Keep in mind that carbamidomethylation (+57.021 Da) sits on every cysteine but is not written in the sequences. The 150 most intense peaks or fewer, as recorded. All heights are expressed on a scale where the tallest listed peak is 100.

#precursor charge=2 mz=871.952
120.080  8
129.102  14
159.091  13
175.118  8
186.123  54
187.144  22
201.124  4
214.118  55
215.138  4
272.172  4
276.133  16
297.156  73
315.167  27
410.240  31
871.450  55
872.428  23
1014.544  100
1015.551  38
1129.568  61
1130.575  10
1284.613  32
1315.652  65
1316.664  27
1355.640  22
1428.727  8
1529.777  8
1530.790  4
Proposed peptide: NVTLWDPDLEQATIK, probability 0.90
Modified residues: none | Theoretical neutral mass: 1741.8887 Da | Matched intensity: 79% | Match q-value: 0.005 | From protein: Outer-membrane lipoprotein carrier protein (lolA, Q88FS9) | Location: 88-102 | Species: Pseudomonas putida | Measured neutral mass: 1741.889 Da | Order not fixed by the main ion series: N1-V2, P7-K15
Ion assignments: 129.102: y1-H2O, 159.091: Imm-W, 186.123: a2, 187.144: internal-TL-CO, 201.124: internal-VT, 214.118: b2, 215.138: internal-TL, 297.156: b3-H2O, 315.167: b3, 410.240: b4-H2O, 1014.544: y9, 1015.551: y9+i, 1129.568: y10, 1130.575: y10+i, 1315.652: y11, 1316.664: y11+i, 1428.727: y12, 1529.777: y13, 1530.790: y13+i

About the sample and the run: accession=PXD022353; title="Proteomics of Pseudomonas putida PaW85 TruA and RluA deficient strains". Sample species: Pseudomonas putida KT2440. Conditions of this sample: strain: PaW85 (KT2440 isogenic); material: whole cells; genotype: rluA deletion; medium: M9 glucose + casamino acids; time: mid-log phase. Digested with trypsin. Instrument used: LTQ Orbitrap XL.